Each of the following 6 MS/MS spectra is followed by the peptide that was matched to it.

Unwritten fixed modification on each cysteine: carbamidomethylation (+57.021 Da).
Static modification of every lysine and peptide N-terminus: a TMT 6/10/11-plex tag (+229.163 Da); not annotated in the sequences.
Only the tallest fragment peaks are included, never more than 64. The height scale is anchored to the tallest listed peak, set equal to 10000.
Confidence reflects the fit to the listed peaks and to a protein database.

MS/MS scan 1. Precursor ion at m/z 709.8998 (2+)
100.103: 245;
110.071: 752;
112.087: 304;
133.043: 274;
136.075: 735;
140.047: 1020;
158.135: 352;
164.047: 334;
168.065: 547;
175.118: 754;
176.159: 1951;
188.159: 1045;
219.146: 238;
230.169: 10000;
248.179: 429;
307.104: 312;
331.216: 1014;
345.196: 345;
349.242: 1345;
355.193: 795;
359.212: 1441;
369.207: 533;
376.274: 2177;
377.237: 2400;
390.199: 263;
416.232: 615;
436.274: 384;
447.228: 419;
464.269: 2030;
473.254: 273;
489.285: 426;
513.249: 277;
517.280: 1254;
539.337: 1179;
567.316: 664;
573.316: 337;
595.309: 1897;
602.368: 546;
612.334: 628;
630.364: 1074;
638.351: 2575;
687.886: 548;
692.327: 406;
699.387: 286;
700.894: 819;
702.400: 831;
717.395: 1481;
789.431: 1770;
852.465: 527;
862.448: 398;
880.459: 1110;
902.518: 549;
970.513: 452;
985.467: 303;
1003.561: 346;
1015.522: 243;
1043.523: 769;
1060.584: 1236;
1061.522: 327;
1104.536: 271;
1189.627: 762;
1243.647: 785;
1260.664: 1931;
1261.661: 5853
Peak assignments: 376.274 (y1 +K), 539.337 (y2 +Y), 702.400 (y3 +Y), 789.431 (y4 +S), 902.518 (y5 +L), 1003.561 (y6 +T), 1060.584 (y7 +G), 359.212 (b1 +E), 416.232 (b2 +G), 517.280 (b3 +T), 630.364 (b4 +L), 717.395 (b5 +S), 880.459 (b6 +Y), 1043.523 (b7 +Y), 699.387 (b5-H2O), 862.448 (b6-H2O), 331.216 (a1), 489.285 (a3), 602.368 (a4), 852.465 (a6), 1015.522 (a7), 700.894 (p-H2O(2+)), 136.075 (immonium Y), 230.169 (tag ion)
Hits:
1. EGTLSYYK, probability 0.99
Neutral mass: 1417.785 Da
Order not fixed by the main ion series: none

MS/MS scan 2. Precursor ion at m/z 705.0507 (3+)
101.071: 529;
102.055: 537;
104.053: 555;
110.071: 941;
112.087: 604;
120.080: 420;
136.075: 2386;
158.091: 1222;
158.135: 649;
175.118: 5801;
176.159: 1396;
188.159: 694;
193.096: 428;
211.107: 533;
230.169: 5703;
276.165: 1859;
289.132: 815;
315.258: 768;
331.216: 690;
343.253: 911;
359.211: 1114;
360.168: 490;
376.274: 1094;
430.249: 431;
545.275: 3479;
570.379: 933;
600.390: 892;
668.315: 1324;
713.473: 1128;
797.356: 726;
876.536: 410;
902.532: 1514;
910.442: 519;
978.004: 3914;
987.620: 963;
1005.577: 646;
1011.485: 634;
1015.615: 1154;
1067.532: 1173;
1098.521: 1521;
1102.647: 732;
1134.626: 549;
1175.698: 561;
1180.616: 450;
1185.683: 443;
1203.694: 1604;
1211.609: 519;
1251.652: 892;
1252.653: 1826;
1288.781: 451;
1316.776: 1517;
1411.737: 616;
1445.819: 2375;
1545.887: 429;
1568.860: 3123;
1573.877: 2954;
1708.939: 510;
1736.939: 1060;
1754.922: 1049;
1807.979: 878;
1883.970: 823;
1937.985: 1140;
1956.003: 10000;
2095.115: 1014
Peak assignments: 175.118 (y1 +R), 668.315 (y5), 797.356 (y6 +E), 910.442 (y7 +I), 1011.485 (y8 +T), 1098.521 (y9 +S), 1211.609 (y10 +I), 1568.860 (y11 +K), 1754.922 (y13 +AD), 359.211 (b1 +E), 430.249 (b2 +A), 545.275 (b3 +D), 902.532 (b4 +K), 1015.615 (b5 +I), 1102.647 (b6 +S), 1203.694 (b7 +T), 1316.776 (b8 +I), 1445.819 (b9 +E), 1573.877 (b10 +Q), 1736.939 (b11 +Y), 1807.979 (b12 +A), 158.091 (y1-NH3), 289.132 (y2-NH3), 360.168 (y3-NH3), 1185.683 (b7-H2O), 331.216 (a1), 987.620 (a5), 1175.698 (a7), 1288.781 (a8), 1545.887 (a10), 1708.939 (a11), 101.071 (immonium Q), 102.055 (immonium E), 104.053 (immonium M), 112.087 (immonium R-NH3), 136.075 (immonium Y), 230.169 (tag ion)
Hits:
1. EADKISTIEQYAMR, probability 0.99
Neutral mass: 2112.130 Da
Order not fixed by the main ion series: none

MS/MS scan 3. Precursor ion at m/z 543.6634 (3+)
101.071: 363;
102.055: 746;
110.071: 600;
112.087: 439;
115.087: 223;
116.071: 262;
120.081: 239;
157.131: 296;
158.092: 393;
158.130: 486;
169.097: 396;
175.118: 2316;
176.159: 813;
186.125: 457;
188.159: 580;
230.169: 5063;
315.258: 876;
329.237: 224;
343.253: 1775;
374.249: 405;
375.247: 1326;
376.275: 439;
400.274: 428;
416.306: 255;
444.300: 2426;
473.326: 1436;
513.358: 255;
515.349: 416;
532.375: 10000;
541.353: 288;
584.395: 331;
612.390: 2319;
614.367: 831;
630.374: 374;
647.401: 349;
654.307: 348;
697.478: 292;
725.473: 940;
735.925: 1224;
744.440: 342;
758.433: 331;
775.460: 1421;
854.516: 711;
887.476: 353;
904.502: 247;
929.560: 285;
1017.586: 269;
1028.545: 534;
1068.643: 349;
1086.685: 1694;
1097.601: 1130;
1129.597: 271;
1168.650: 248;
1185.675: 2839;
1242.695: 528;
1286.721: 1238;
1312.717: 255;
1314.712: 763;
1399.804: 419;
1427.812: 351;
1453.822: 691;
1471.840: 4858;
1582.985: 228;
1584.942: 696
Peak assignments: 175.118 (y1 +R), 532.375 (y2 +K), 647.401 (y3 +D), 775.460 (y4 +Q), 904.502 (y5 +E), 1017.586 (y6 +L), 1185.675 (y8 +PA), 1286.721 (y9 +T), 343.253 (b1 +L), 444.300 (b2 +T), 541.353 (b3 +P), 612.390 (b4 +A), 725.473 (b5 +L), 854.516 (b6 +E), 1097.601 (b8 +QD), 158.092 (y1-NH3), 515.349 (y2-NH3), 630.374 (y3-NH3), 758.433 (y4-NH3), 887.476 (y5-NH3), 1168.650 (y8-NH3), 315.258 (a1), 416.306 (a2), 513.358 (a3), 584.395 (a4), 697.478 (a5), 169.097 (PA internal), 654.307 (PALEQD internal), 101.071 (immonium Q), 102.055 (immonium E), 112.087 (immonium R-NH3), 230.169 (tag ion)
Hits:
1. LTPALEQDKR, probability 0.99
Neutral mass: 1627.968 Da
Order not fixed by the main ion series: none

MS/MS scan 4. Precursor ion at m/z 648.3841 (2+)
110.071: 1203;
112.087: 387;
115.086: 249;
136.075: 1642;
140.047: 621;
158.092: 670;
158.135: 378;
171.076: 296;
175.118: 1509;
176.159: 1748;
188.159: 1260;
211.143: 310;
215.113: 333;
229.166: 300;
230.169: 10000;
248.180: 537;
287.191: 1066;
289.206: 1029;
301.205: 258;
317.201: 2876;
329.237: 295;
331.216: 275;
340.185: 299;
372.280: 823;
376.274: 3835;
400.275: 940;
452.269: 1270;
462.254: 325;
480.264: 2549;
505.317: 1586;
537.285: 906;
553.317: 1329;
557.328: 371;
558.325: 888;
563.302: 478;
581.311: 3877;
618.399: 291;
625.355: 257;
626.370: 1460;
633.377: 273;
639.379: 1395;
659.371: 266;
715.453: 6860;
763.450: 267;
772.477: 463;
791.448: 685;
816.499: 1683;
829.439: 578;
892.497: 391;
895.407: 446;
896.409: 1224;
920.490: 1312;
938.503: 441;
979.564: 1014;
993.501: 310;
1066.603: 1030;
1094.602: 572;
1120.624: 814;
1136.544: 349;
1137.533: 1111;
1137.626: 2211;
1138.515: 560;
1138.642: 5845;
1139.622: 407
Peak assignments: 376.274 (y1 +K), 505.317 (y2 +E), 618.399 (y3 +L), 715.453 (y4 +P), 816.499 (y5 +T), 979.564 (y6 +Y), 317.201 (b1 +S), 480.264 (b2 +Y), 581.311 (b3 +T), 791.448 (b5 +PL), 920.490 (b6 +E), 462.254 (b2-H2O), 563.302 (b3-H2O), 289.206 (a1), 452.269 (a2), 553.317 (a3), 763.450 (a5), 892.497 (a6), 639.379 (p-H2O(2+)), 211.143 (PL internal), 340.185 (PLE internal), 136.075 (immonium Y), 230.169 (tag ion)
Hits:
1. SYTPLEK, probability 0.99
Neutral mass: 1294.754 Da
Order not fixed by the main ion series: none

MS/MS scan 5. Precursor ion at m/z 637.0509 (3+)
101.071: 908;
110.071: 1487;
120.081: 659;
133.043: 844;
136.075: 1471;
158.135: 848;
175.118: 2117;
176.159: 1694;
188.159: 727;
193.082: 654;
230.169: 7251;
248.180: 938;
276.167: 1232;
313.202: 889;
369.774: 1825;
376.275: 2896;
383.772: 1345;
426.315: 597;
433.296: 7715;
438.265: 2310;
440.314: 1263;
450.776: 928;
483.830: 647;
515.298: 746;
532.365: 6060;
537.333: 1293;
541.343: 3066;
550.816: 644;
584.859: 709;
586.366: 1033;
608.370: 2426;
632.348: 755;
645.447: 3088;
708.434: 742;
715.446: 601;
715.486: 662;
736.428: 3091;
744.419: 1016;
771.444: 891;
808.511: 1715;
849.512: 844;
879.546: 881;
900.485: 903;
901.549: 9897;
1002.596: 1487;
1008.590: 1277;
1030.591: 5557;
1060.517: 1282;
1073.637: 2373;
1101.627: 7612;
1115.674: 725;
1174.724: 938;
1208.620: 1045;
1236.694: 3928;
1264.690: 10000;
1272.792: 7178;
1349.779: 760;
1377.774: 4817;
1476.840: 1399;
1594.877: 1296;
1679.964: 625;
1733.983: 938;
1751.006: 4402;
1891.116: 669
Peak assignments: 376.275 (y1 +K), 433.296 (y2 +G), 532.365 (y3 +V), 645.447 (y4 +L), 808.511 (y5 +Y), 879.546 (y6 +A), 1008.590 (y7 +E), 715.486 (b2 +QK), 901.549 (b4 +AD), 1030.591 (b5 +E), 1101.627 (b6 +A), 1264.690 (b7 +Y), 1377.774 (b8 +L), 1476.840 (b9 +V), 1002.596 (a5), 1073.637 (a6), 1236.694 (a7), 1349.779 (a8), 101.071 (immonium Q), 136.075 (immonium Y), 230.169 (tag ion)
Hits:
1. QKADEAYLVGK, probability 0.99
Neutral mass: 1908.131 Da
Order not fixed by the main ion series: Q1-K2, A3-D4

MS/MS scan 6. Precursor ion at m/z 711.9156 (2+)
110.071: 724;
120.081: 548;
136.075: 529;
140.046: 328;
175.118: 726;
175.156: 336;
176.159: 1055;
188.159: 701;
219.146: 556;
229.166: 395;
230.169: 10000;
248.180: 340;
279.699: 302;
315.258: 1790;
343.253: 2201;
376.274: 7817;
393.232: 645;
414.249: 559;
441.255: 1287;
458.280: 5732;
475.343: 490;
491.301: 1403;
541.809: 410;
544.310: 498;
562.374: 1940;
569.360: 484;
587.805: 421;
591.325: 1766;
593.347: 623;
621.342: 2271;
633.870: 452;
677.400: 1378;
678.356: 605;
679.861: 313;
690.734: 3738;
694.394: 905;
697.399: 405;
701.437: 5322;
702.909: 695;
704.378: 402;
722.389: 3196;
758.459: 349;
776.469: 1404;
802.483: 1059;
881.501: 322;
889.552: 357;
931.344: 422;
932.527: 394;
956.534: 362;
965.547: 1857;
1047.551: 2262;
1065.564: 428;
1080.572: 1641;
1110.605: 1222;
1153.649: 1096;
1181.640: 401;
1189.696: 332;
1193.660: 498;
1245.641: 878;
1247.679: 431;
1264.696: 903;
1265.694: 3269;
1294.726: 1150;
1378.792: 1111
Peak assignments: 376.274 (y1 +K), 491.301 (y2 +D), 701.437 (y4 +PI), 802.483 (y5 +T), 965.547 (y6 +Y), 1080.572 (y7 +D), 343.253 (b1 +I), 458.280 (b2 +D), 621.342 (b3 +Y), 722.389 (b4 +T), 932.527 (b6 +PI), 1047.551 (b7 +D), 393.232 (y5-NH3(2+)), 704.378 (b4-H2O), 315.258 (a1), 593.347 (a3), 694.394 (a4), 702.909 (p-H2O(2+)), 136.075 (immonium Y), 230.169 (tag ion)
Hits:
1. IDYTPIDK, probability 0.99
Neutral mass: 1421.817 Da
Order not fixed by the main ion series: P5-I6

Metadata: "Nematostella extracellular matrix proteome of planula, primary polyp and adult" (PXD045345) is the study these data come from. The sample material stems from Nematostella vectensis. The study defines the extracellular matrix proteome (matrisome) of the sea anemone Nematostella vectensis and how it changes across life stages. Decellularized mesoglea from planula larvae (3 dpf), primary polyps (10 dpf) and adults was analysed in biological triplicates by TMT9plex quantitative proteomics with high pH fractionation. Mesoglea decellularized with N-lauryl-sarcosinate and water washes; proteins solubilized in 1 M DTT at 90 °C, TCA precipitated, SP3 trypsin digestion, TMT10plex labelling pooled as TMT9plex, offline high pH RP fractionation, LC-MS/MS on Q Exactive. The proteins had been digested by trypsin. Instrument of acquisition: Q Exactive.